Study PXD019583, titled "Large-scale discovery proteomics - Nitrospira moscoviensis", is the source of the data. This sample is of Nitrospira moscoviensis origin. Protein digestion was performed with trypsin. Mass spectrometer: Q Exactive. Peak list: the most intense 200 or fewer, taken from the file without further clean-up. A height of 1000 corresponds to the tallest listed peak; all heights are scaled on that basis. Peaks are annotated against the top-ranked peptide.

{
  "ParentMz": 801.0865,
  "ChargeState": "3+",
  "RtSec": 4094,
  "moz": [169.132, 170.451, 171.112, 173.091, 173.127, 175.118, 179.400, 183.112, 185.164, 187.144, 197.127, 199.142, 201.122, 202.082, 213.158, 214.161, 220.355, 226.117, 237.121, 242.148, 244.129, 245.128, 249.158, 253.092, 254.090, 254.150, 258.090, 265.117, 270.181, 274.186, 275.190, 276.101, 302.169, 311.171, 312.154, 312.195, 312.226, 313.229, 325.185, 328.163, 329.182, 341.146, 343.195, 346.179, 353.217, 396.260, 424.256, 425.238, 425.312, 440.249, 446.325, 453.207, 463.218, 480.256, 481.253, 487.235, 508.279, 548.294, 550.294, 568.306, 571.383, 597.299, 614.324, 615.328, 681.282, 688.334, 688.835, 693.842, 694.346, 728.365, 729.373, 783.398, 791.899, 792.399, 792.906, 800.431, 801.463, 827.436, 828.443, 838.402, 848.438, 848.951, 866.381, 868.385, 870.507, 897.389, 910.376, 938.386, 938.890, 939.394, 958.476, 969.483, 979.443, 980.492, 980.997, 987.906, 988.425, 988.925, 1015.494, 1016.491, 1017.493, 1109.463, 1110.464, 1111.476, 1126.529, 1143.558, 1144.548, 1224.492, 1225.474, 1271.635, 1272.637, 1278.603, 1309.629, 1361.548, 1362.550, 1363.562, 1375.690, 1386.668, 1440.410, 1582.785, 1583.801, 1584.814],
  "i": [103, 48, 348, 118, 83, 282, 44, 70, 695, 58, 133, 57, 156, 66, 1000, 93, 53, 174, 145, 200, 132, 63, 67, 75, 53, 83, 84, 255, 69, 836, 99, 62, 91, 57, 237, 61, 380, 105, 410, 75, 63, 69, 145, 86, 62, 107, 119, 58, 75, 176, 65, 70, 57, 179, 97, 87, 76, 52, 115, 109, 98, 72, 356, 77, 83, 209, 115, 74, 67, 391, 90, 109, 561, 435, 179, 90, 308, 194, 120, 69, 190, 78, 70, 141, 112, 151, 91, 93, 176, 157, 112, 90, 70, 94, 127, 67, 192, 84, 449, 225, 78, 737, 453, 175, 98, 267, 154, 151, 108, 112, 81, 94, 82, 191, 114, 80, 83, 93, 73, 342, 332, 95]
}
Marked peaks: 171.112 b2 | 175.118 y1 | 242.148 b3 | 274.186 y2 | 275.190 y2 iso1 | 302.169 int(TVT) | 311.171 int(VNP) | 312.154 int(PVD) | 325.185 b4-H2O | 341.146 int(PQD) | 343.195 b4 | 424.256 b5-H2O | 425.238 int(LPVD) | 440.249 int(PVDK) | 568.306 int(PVDKQ) | 597.299 y5-NH3 | 614.324 y5 | 615.328 y5 iso1 | 693.842 y12(2+) | 694.346 y12(2+) iso1 | 728.365 y6 | 729.373 y6 iso1 | 783.398 y14-NH3(2+) | 791.899 y14(2+) | 792.399 y14(2+) iso1 | 792.906 y14(2+) iso2 | 827.436 y7 | 828.443 y7 iso1 | 848.438 y15(2+) | 958.476 y8 | 980.492 y17(2+) | 980.997 y17(2+) iso1 | 1015.494 y9 | 1016.491 y9 iso1 | 1017.493 y9 iso2 | 1126.529 y10-NH3 | 1143.558 y10 | 1271.635 y11 | 1272.637 y11 iso1 | 1386.668 y12 | 1582.785 y14 | 1583.801 y14 iso1 | 1584.814 y14 iso2
Putative IDs:
* GLATVTYLPVDKQGMVNPQDVR [0.99]
Chemical formula: C105H173N29O33S
Theoretical neutral mass: 2400.2471 Da
Cleavages seen: 16 of 21
Likely also present: LVVIVGPC(+57.02)SIHDPDAAC(+57.02)DYAAR/3 at m/z 800.38, with 213.158 b2 | 312.226 b3 | 425.312 b4 | 480.256 y4 | 897.389 y8 | 1109.463 y10 | 1224.492 y11 | 1361.548 y12